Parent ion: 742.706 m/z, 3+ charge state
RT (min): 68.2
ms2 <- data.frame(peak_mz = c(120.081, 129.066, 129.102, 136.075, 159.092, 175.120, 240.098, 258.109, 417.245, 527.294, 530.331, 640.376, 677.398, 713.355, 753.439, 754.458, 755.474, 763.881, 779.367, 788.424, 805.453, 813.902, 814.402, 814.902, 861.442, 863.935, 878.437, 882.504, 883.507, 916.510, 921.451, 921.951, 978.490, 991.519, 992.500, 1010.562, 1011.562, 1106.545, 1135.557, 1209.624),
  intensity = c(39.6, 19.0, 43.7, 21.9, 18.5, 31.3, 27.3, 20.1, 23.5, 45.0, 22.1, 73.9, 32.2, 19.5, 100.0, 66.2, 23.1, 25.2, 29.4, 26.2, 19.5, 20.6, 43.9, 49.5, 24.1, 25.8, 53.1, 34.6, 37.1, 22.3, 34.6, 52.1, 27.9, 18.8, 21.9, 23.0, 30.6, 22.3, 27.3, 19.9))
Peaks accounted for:
mz,ion
1135.557,y10
861.442,b8
992.500,b9
129.102,y1-H2O
120.081,immonium F
159.092,immonium W
Potential peptides:
* KATATTTWMVPTAQEVFSEK (60%)
* anything else (40%)

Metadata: The specimen is from Homo sapiens. Recorded for this sample: strain: HEK-293T; material: nuclear extract; extract: mNeonGreen-Trap immunoprecipitation. enzyme=trypsin. Spectra from Orbitrap Exploris 480, fragmentation method HCD.